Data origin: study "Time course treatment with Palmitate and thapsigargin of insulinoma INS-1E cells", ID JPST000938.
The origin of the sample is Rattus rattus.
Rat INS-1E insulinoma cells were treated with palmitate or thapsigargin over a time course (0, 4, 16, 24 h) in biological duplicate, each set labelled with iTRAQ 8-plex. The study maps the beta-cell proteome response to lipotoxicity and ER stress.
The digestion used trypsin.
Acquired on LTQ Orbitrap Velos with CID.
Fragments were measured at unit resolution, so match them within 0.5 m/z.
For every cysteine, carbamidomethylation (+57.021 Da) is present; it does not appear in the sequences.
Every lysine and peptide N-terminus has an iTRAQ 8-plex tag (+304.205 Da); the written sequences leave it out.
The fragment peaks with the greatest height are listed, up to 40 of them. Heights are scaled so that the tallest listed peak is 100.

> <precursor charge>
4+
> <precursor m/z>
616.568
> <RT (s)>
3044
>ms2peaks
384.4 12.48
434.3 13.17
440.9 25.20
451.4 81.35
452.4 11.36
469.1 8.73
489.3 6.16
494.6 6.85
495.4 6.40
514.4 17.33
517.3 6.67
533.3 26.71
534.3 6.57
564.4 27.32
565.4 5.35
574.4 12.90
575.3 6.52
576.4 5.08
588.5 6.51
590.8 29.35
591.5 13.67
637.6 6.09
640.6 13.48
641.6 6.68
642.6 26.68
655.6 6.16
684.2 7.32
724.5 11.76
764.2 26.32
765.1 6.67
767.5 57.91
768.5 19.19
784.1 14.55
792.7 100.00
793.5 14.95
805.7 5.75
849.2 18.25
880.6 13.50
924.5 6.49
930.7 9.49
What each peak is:
ion	m/z
y1 +K	451.4
y2 +L	564.4
y3 +C	724.5
y8 2+	642.6
y10 2+ +NE	764.2
y11 2+ +G	792.7
y12 2+ +L	849.2
y13 2+ +Y	930.7
b1 +E	434.3
b2 +V	533.3
b4 +AY	767.5
b4 2+	384.4
b5 +L	880.6
b5 2+	440.9
b8 2+ +GNE	590.8
b9 2+ +V	640.6
y1 isotope	452.4
b2 isotope	534.3
y2 isotope	565.4
b4 isotope	768.5
Rank 1: EVAYLGNEVSDEECLK
Estimated confidence: 99%
Runners-up: n/a
Modified residues: only the fixed ones
Molecular formula: C92[13C]14H171N25[15N]2O37S
Intensity explained: 76%
Bond coverage: 11 of 15
From protein: N-acylneuraminate cytidylyltransferase (Cmas, P69060)
Measured neutral mass: 2462.243 Da
Residues the ladder does not order: N7-E8, S10-E13